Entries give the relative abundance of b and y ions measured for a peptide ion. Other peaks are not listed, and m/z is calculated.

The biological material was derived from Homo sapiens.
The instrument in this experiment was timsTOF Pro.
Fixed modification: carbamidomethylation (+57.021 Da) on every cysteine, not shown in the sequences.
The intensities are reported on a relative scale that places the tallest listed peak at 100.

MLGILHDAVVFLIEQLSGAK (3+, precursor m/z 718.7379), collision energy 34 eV
245.132 33 b2
362.203 72 y4
390.707 84 b7^2
415.237 73 b4
475.287 64 y5
479.782 79 y9^2
525.294 47 b10^2
598.828 70 b11^2
603.346 63 y6
665.380 71 b6
732.389 80 y7
780.407 47 b7
845.473 27 y8
851.444 41 b8
897.005 100 b16^2
950.513 58 b9
958.557 51 y9
1105.625 15 y10
1196.650 39 b11
1204.694 34 y11

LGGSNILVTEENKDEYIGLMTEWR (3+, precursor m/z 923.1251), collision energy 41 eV
361.198 50 y2
429.209 59 b5
490.241 61 y3
542.293 52 b6
591.289 55 y4
649.316 48 y10^2
655.377 32 b7
722.329 36 y5
754.446 38 b8
770.877 34 y12^2
800.397 30 b15^2
827.898 80 y13^2
835.413 72 y6
881.928 47 b16^2
892.420 57 y14^2
892.435 84 y7
966.981 45 b18^2
1005.519 48 y8
1007.465 100 y16^2
1056.999 91 y17^2
1113.541 84 y18^2
1113.579 40 b11
1168.582 20 y9
1227.104 64 y20^2
1227.622 53 b12
1412.651 24 y11
1540.746 35 y12

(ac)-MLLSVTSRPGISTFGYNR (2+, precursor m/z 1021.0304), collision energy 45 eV
586.327 59 b5
656.315 59 y5
757.363 100 y6
844.395 82 y7
930.508 38 b8
1111.553 98 y10

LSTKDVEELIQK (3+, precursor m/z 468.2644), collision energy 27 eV
275.171 61 y2
380.216 21 y6^2
451.727 31 b8^2
501.340 42 y4
545.293 23 b5
551.311 48 y9^2
601.835 22 y10^2
630.382 14 y5
644.361 34 b6
645.351 100 y11^2
759.425 30 y6
773.404 22 b7
858.493 27 y7
902.447 30 b8
973.520 29 y8
1015.531 27 b9

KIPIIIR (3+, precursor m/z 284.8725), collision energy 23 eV
242.186 24 b2
288.203 48 y2
306.216 22 y5^2
339.239 31 b3
401.287 100 y3
452.323 49 b4
514.371 19 y4

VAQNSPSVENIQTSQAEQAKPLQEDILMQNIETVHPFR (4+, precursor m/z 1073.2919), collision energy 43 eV
413.214 81 b4
419.240 85 y3
500.246 74 b5
556.299 100 y4
597.299 46 b6
742.888 61 y12^2
756.415 54 y6
885.458 40 y7
912.442 78 b9
1139.569 35 b11
1267.628 9 b12

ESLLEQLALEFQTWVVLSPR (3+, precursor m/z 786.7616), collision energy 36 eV
330.166 72 b3
359.204 39 y3
443.250 49 b4
472.288 70 y4
571.356 100 y5
670.425 79 y6
700.351 60 b6
813.435 56 b7
856.504 62 y7
957.552 38 y8
1232.679 56 y10

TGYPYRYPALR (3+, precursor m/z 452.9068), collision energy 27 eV
419.193 43 b4
456.293 46 y4
469.764 75 y7^2
518.290 100 y8^2
599.822 33 y9^2
619.356 22 y5
628.333 46 y10^2

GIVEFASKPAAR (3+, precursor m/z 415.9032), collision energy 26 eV
246.156 26 y2
270.181 46 b3
350.709 22 y7^2
399.224 34 b4
414.246 100 y4
424.243 48 y8^2
488.764 25 y9^2
542.341 19 y5
617.329 24 b6
629.373 41 y6
700.410 15 y7
847.478 42 y8
976.521 26 y9

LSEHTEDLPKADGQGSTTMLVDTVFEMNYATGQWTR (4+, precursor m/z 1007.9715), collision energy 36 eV
276.167 21 y2
462.246 100 y3
491.741 36 y8^2
590.305 32 y4
614.282 43 y10^2
647.326 67 y5
748.374 88 y6
752.338 21 y12^2
761.363 49 b14^2
812.342 62 b7
819.411 27 y7
833.389 37 b16^2
883.913 42 b17^2
925.426 12 b8
934.437 5 b18^2
982.474 9 y8
999.957 26 b19^2
1056.499 18 b20^2
1096.517 44 y9
1214.071 22 b23^2
1254.580 40 y22^2
1263.605 34 b24^2
1336.638 26 b12
1337.139 13 b25^2
1356.600 5 y11
1393.659 12 b13
1401.661 25 b26^2
1467.181 52 b27^2
1641.252 29 b30^2

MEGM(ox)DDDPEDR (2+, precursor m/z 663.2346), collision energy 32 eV
261.090 64 b2
318.112 45 b3
465.147 62 b4
516.241 10 y4
746.295 100 y6
861.322 46 y7
1036.323 28 b9
1065.379 63 y9

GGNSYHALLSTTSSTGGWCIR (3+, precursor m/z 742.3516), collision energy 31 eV
374.682 68 y6^2
448.234 63 y3
457.230 62 b9^2
468.721 55 y8^2
500.746 53 b10^2
601.794 42 b12^2
616.247 65 b6
634.313 49 y4
687.284 82 b7
691.334 60 y5
739.350 55 b15^2
748.356 100 y6
800.369 39 b8
849.404 69 y7
889.411 25 b18^2
913.453 37 b9
936.436 23 y8
1000.485 26 b10
1023.468 54 y9
1084.513 27 y20^2
1101.532 9 b11
1124.515 46 y10
1202.580 47 b12
1312.595 37 y12

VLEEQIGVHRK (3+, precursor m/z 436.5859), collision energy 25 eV
213.160 42 b2
298.685 52 y5^2
303.214 50 y2
342.202 69 b3
355.227 45 y6^2
419.256 98 y7^2
440.273 20 y3
471.245 30 b4
483.778 85 y8^2
539.341 22 y4
548.299 67 y9^2
581.322 28 b10^2
596.363 100 y5
599.304 36 b5
604.841 54 y10^2
709.447 62 y6
712.388 38 b6
837.505 97 y7
966.548 26 y8